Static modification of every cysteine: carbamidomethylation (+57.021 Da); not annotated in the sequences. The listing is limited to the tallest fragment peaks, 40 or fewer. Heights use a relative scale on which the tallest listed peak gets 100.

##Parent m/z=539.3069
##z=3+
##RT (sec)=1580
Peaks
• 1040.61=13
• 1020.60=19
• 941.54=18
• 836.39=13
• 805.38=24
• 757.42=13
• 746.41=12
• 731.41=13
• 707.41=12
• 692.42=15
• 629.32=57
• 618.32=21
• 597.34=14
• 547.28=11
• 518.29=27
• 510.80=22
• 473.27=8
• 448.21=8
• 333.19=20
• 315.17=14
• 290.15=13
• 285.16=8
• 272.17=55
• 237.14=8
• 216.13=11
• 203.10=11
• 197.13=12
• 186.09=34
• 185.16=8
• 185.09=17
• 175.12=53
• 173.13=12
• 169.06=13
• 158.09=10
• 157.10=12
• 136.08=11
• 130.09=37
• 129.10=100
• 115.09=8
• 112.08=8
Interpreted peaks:
y5 629.32
y1 175.12
y8 941.54
b2-H2O 185.09
y5(2+) 315.17
y2 290.15
y6 757.42
y9 1040.61
b8 746.41
y13(2+) 707.41
b2 203.10
y1-NH3 158.09
Assignment: TTASSKVAIKPLEDR
Probability: 99%
Theoretical neutral mass: 1614.8941 Da; Error: +3.0 ppm; Matched intensity: 31%; Backbone bonds with an ion: 8 of 14; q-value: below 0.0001; Organism: Streptomyces peucetius; Measured neutral mass: 1614.899 Da

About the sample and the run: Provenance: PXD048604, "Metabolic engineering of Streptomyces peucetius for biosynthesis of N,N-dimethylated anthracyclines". Organism: Streptomyces peucetius subsp. caesius. Proteins were digested with trypsin. Precursors were fragmented using HCD; instrument: Q Exactive HF.